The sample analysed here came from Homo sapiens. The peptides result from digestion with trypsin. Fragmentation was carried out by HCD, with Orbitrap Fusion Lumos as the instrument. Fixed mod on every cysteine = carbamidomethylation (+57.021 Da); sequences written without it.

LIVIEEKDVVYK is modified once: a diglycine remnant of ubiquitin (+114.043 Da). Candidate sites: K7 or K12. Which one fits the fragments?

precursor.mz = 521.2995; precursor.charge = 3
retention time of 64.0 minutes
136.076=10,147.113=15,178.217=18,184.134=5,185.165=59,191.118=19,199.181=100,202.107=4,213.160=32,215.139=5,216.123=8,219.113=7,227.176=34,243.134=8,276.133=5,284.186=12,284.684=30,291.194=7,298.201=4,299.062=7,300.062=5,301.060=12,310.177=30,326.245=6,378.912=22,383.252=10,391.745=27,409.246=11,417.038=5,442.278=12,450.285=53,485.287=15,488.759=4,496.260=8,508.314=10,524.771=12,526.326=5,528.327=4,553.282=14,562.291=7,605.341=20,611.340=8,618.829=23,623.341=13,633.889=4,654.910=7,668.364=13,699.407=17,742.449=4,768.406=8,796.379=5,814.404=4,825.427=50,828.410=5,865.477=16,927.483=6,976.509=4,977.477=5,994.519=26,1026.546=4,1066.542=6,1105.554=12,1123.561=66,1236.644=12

The ions y_1 at 147.113, y_2 at 310.177 and y_5 at 623.341 fit K7 and not K12. LIVIEEK[GG]DVVYK, modified at K7.

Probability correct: 99%
Fragment matches: 136.076 immonium Y | 147.113 y_1 | 185.165 IV-CO internal | 199.181 a_2 | 213.160 IV internal | 215.139 IE-CO internal | 227.176 b_2 | 243.134 IE internal | 310.177 y_2 | 326.245 b_3 | 409.246 y_3 | 488.759 y_7-H2O(2+) | 508.314 y_4 | 553.282 y_8-H2O(2+) | 562.291 y_8(2+) | 618.829 y_9(2+) | 623.341 y_5 | 668.364 y_10(2+) | 865.477 y_6 | 976.509 y_7-H2O | 994.519 y_7 | 1105.554 y_8-H2O | 1123.561 y_8 | 1236.644 y_9